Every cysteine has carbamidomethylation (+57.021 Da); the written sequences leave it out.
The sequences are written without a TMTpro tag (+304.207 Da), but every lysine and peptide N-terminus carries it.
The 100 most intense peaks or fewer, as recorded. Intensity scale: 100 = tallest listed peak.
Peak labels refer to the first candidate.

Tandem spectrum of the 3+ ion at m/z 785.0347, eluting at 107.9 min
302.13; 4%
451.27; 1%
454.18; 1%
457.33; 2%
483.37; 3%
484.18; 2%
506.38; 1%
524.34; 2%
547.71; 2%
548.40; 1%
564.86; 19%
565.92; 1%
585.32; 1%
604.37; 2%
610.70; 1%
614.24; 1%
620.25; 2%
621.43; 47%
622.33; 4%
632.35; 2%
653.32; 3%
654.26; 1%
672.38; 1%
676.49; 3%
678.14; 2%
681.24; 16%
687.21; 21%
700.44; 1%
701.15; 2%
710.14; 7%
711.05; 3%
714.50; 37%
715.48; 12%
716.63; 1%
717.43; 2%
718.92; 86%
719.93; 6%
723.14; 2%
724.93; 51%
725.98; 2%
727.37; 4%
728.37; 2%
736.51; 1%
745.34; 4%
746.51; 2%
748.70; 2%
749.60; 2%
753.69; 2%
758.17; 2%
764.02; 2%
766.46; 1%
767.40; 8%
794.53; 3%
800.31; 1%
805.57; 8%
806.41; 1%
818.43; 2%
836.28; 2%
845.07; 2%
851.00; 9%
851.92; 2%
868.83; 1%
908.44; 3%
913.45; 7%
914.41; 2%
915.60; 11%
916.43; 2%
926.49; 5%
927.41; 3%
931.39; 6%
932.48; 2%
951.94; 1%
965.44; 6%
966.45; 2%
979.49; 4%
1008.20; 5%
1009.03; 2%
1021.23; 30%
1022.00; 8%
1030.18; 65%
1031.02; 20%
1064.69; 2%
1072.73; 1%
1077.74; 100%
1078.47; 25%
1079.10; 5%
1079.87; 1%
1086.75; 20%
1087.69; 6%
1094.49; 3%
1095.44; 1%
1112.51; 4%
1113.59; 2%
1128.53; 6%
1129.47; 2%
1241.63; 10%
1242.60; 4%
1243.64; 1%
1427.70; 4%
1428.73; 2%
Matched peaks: {"524.34": "y4", "653.32": "y5", "926.49": "y7", "1112.51": "y8", "965.44": "b6", "1128.53": "b7", "564.86": "b7(2+)", "1241.63": "b8", "621.43": "b8(2+)", "1427.70": "b9", "714.50": "b9(2+)", "794.53": "b10(2+)", "851.00": "b11(2+)", "915.60": "b12(2+)", "979.49": "b13(2+)", "1030.18": "b14(2+)", "1086.75": "b15(2+)", "908.44": "y7-H2O", "1094.49": "y8-H2O", "1021.23": "b14-H2O(2+)", "1077.74": "b15-H2O(2+)", "654.26": "y5+i", "927.41": "y7+i", "966.45": "b6+i", "1095.44": "y8-H2O+i", "1113.59": "y8+i", "1129.47": "b7+i", "1242.60": "b8+i", "1428.73": "b9+i"}
Suggested sequence: GETDEEYLWCIEQTLY
How sure: 0.90
PTMs: only the fixed ones; Calculated monoisotopic mass: 2352.0792 Da; Mass error: +1.3 ppm; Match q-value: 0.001; Precursor neutral mass: 2352.082 Da; Order taken from the database: G1-E6

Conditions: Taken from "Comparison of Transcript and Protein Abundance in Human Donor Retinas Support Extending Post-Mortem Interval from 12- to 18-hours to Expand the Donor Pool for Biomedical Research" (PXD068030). Taxon: Homo sapiens. The sample: material: retina (macular punch inferior to fovea); mixed in multiplex: post-mortem interval 12 h and 18 h, 7 donors; fraction: high pH fraction 20% acetonitrile. Digestion enzyme: trypsin. Acquisition: CID on Orbitrap Eclipse. MS2 resolution: low (0.5 m/z tolerance).